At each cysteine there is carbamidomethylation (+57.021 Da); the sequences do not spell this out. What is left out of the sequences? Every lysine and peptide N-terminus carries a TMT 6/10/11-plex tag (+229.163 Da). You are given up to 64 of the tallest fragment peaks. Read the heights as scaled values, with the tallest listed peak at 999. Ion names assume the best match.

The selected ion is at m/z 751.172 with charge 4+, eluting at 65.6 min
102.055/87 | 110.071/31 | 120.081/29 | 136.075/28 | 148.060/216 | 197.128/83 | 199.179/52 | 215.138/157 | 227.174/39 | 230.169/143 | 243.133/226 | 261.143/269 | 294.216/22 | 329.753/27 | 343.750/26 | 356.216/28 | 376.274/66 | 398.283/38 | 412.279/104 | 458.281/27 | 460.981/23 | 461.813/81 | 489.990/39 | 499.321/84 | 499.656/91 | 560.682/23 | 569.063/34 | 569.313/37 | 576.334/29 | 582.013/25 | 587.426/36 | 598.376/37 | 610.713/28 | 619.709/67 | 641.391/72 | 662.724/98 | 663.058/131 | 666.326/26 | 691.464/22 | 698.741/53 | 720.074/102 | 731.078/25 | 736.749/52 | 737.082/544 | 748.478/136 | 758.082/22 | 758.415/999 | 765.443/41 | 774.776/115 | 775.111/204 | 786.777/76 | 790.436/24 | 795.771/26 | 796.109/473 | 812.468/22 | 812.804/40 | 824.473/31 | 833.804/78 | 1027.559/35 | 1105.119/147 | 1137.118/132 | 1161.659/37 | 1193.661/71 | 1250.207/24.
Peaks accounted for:
ion	m/z
y1+	148.060
y2+	261.143
b1+	587.426
b1++	294.216
b2++	343.750
b3++	412.279
b4++	461.813
b6+++	460.981
b7++	748.478
b7+++	499.321
b9+++	582.013
b10+++	619.709
b11+++	662.724
b13+++	720.074
b14++	1137.118
b14+++	758.415
b15++	1193.661
b15+++	796.109
b16++	1250.207
b16+++	833.804
y2-H2O+	243.133
int. TL-H2O	197.128
int. LI-CO	199.179
int. TL	215.138
int. LI	227.174
int. ILE	356.216
E immonium	102.055
H immonium	110.071
tag ion	230.169
b7+++ iso1	499.656
b11+++ iso1	663.058
Possible identities:
  KVHVTKDM(ox)TLEGDDLILEIE	0.99
Formula: C124[13C]12H228N27[15N]3O42S
Theoretical neutral mass: 3000.6662 Da
Order taken from the database: T5-K6, M8-T9, G12-D13, L17-E18

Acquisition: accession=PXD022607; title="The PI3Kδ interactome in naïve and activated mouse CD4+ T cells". Sample species: Mus musculus. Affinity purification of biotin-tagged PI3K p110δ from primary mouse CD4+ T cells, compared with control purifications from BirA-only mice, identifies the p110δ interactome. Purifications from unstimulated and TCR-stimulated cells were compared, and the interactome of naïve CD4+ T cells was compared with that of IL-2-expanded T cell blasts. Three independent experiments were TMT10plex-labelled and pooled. The protease here was trypsin. Instrument = Q Exactive Plus; fragmentation = HCD.